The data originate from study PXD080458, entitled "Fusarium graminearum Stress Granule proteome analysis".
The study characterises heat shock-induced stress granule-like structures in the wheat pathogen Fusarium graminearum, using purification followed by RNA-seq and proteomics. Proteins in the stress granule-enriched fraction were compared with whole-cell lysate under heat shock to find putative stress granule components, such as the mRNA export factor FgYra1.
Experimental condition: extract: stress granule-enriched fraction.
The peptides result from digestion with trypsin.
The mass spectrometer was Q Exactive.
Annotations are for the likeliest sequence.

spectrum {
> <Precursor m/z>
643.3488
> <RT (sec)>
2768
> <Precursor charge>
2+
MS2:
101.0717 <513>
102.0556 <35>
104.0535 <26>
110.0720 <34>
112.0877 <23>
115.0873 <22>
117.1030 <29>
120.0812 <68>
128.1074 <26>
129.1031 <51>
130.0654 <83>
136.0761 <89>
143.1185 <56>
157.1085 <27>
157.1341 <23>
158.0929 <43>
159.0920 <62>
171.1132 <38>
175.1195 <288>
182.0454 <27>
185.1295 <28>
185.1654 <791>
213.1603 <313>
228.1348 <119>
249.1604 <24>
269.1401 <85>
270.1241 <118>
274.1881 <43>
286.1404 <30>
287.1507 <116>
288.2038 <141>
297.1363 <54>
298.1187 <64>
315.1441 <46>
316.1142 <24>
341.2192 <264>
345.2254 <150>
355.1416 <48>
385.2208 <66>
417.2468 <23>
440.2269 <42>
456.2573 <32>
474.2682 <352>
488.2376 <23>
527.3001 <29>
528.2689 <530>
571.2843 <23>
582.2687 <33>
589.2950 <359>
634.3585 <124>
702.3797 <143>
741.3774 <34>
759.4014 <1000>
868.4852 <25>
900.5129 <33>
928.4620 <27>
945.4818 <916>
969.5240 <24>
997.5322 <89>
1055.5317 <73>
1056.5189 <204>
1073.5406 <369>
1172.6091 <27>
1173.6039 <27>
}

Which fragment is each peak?
imm(Q) = 101.0717, imm(E) = 102.0556, imm(R-NH3) = 112.0877, int. GL-CO = 143.1185, y1-H2O = 157.1085, y1-NH3 = 158.0929, imm(W) = 159.0920, int. GL = 171.1132, y1 = 175.1195, a2 = 185.1654, b2 = 213.1603, int. VQ = 228.1348, y2 = 274.1881, int. GLD = 286.1404, int. QW-CO = 287.1507, int. QW = 315.1441, int. DEA = 316.1142, b3 = 341.2192, y3 = 345.2254, y4-H2O = 456.2573, y4 = 474.2682, b4 = 527.3001, y9-H2O 2+ = 528.2689, y5-H2O = 571.2843, y5 = 589.2950, y6 = 702.3797, y7 = 759.4014, y8-NH3 = 928.4620, y8 = 945.4818, y9-H2O = 1055.5317, y9-NH3 = 1056.5189, y9 = 1073.5406, y10 = 1172.6091, y10 isotope = 1173.6039

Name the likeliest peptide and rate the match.
1. LVQWGLDEAVR 99%

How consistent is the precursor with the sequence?
m/z (calc) = 643.3486; error = +0.3 ppm.